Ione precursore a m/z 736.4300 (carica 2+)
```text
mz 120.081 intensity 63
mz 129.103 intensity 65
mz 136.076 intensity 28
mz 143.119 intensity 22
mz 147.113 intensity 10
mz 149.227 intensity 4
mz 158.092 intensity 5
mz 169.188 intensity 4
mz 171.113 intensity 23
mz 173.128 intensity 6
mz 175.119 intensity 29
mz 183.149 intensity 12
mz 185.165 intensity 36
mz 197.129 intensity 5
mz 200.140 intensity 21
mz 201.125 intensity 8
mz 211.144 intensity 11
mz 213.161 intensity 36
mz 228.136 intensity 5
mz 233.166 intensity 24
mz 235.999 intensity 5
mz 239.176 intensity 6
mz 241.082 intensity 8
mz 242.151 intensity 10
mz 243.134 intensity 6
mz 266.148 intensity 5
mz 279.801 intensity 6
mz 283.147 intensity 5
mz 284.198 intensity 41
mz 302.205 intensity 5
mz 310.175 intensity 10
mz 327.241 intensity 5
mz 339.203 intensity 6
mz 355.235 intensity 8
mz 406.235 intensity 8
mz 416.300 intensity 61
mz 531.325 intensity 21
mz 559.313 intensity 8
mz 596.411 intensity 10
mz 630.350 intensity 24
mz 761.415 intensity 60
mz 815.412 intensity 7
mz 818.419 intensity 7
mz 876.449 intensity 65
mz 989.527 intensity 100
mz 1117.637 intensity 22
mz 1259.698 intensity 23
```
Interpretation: LVAAKLDTEDKLR
Conf.: almost certain, 99%
Monoisotopic mass: 1470.8406 Da
Share of listed intensity explained: 65%
Bonds covered: 9 of 12
Observed mass: 1470.845 Da
Residues whose order the peaks leave open: L1-V2, T8-E9, K11-L12
Assigned peaks:
m/z 175.119: y1
m/z 416.300: y3
m/z 531.325: y4
m/z 761.415: y6
m/z 876.449: y7
m/z 989.527: y8
m/z 1117.637: y9
m/z 559.313: y9++
m/z 1259.698: y11
m/z 630.350: y11++
m/z 213.161: b2
m/z 284.198: b3
m/z 355.235: b4
m/z 596.411: b6
m/z 158.092: y1-NH3
m/z 185.165: a2
m/z 327.241: a4
m/z 143.119: internal VA-CO
m/z 171.113: internal VA
m/z 200.140: internal AK
m/z 242.151: internal VAA

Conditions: The sample originates from Homo sapiens. Fragmented by HCD.